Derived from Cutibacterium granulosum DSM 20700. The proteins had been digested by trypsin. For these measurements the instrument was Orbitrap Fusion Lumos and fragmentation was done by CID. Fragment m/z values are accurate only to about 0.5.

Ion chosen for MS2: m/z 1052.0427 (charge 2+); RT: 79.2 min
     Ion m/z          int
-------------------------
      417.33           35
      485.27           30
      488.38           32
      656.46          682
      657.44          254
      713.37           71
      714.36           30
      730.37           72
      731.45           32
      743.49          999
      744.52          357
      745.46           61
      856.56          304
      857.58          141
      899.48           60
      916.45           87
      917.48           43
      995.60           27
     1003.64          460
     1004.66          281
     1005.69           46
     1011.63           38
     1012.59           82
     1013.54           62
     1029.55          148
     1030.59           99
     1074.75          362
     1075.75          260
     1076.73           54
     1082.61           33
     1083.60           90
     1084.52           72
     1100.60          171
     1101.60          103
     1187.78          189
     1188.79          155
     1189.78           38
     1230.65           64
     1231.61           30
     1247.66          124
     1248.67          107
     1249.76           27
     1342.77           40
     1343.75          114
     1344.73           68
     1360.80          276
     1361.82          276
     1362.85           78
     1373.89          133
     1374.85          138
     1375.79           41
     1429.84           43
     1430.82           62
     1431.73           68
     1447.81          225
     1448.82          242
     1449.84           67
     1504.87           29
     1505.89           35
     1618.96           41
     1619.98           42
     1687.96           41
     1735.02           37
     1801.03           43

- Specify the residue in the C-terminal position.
  Arginine (R).

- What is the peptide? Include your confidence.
    NLAADGGMWLAFLSPAAIER | 0.99

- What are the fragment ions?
  y7 743.49
y6 656.46
y9 1003.64
y10 1074.75
y7 iso1 744.52
y8 856.56
y9 iso1 1004.66
b13 iso1 1361.82
b13 1360.80
y10 iso1 1075.75
y6 iso1 657.44
b14 iso1 1448.82
b14 1447.81
y11 1187.78
b11 1100.60
y11 iso1 1188.79
b10 1029.55
y8 iso1 857.58
y12 iso1 1374.85
y12 1373.89
b12 1247.66
b13-NH3 1343.75
b12 iso1 1248.67
b11 iso1 1101.60
b10 iso1 1030.59
b11-NH3 1083.60
b9 916.45
b10-NH3 1012.59
b8 730.37
b11-NH3 iso1 1084.52
b8-NH3 713.37
b14-NH3 iso1 1431.73
b13-NH3 iso1 1344.73
b12-NH3 1230.65
b14-NH3 1430.82
b10-NH3 iso1 1013.54
b9-NH3 899.48
b14-H2O 1429.84
b9 iso1 917.48
y15 iso1 1619.98
y15 1618.96
b13-H2O 1342.77
b10-H2O 1011.63
y3 417.33
b11-H2O 1082.61
b8 iso1 731.45
y4 488.38
b12-NH3 iso1 1231.61
b5 485.27
b8-NH3 iso1 714.36
y13 1504.87

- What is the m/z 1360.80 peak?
  The peak at m/z 1360.80 comes from b13, that is, the first 13 residues (NLAADGGMWLAFL), charge 1+.

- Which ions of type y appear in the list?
  y3, y4, y6, y7, y8, y9, y10, y11, y12, y13 and y15.

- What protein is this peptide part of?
  Phosphoserine aminotransferase (serC, A0A9X5LTG5), residues 204 to 223.